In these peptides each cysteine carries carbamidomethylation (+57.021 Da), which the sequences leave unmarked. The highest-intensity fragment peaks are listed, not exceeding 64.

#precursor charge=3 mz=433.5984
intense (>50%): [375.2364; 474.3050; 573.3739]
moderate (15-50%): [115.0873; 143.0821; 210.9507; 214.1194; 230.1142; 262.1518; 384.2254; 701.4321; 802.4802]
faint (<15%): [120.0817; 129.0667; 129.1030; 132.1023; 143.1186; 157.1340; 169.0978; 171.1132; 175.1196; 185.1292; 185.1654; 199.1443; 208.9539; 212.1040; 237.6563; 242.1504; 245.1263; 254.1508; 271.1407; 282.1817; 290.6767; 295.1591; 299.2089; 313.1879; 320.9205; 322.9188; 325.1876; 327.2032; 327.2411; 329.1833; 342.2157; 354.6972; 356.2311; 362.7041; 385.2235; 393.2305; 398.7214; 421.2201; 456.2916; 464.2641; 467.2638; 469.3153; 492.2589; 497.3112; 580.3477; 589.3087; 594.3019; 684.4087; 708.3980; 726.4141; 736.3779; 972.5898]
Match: AAAIGITQVVISR (99%)
Modified residues: none
Precursor mass error: +1.2 ppm
Backbone bonds with an ion: 11 of 12
From protein: Sideroflexin-2 (SFXN2, Q96NB2)
Organism: Homo sapiens
Neutral mass: 1297.773 Da
Order not shown by the fragments: none
Fragment annotation: y(1) at 175.1196, y(2) at 262.1518, y(3) at 375.2364, y(4) at 474.3050, y(4)^2+ at 237.6563, y(5) at 573.3739, y(6) at 701.4321, y(7) at 802.4802, y(9) at 972.5898, b(2) at 143.0821, b(3) at 214.1194, b(4) at 327.2032, b(5) at 384.2254, b(6) at 497.3112, b(8) at 726.4141, y(2)-NH3 at 245.1263, y(4)-H2O at 456.2916, y(6)-NH3 at 684.4087, y(6)-H2O^2+ at 342.2157, y(7)-NH3^2+ at 393.2305, b(7)-H2O at 580.3477, a(2) at 115.0873, a(4) at 299.2089, a(5) at 356.2311, a(6) at 469.3153, internal-IG-CO at 143.1186, internal-AI-CO at 157.1340, internal-IG at 171.1132, internal-AI at 185.1292, internal-VV at 199.1443, internal-TQ-H2O at 212.1040, internal-TQ at 230.1142, internal-AIG at 242.1504, internal-AAIG at 313.1879, internal-TQV at 329.1833

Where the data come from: The sample derives from Homo sapiens. Peptides were produced with trypsin as the protease. Acquired with HCD fragmentation.